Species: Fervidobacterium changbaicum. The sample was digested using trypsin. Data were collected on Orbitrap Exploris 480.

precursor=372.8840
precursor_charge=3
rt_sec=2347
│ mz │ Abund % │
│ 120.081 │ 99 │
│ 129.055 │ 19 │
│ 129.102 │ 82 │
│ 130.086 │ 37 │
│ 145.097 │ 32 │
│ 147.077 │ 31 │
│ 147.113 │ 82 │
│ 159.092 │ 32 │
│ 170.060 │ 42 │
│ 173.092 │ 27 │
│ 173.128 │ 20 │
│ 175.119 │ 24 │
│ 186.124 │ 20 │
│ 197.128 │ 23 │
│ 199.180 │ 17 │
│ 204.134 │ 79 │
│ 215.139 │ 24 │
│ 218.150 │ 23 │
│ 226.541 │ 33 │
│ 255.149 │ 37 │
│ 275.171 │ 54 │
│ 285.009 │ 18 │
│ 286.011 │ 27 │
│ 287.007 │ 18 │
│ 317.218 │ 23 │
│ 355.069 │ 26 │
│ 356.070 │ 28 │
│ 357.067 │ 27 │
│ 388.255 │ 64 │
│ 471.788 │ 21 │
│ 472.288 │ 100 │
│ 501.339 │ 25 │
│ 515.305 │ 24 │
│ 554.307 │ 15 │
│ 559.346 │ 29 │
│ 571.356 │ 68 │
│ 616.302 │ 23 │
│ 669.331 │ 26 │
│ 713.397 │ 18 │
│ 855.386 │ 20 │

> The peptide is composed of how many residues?
It has 11 residues.

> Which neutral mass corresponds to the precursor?
Evaluating 3 × (m/z − 1.00728) gives 1115.630 Da.

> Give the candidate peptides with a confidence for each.
  SSDRLGLALGK, probability 99%

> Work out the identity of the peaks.
y1-H2O at 129.102, y1-NH3 at 130.086, a2 at 147.077, y1 at 147.113, y2-H2O at 186.124, y2 at 204.134, y3 at 317.218, y4 at 388.255, y9²⁺ at 471.788, y5 at 501.339, y10²⁺ at 515.305, b6 at 616.302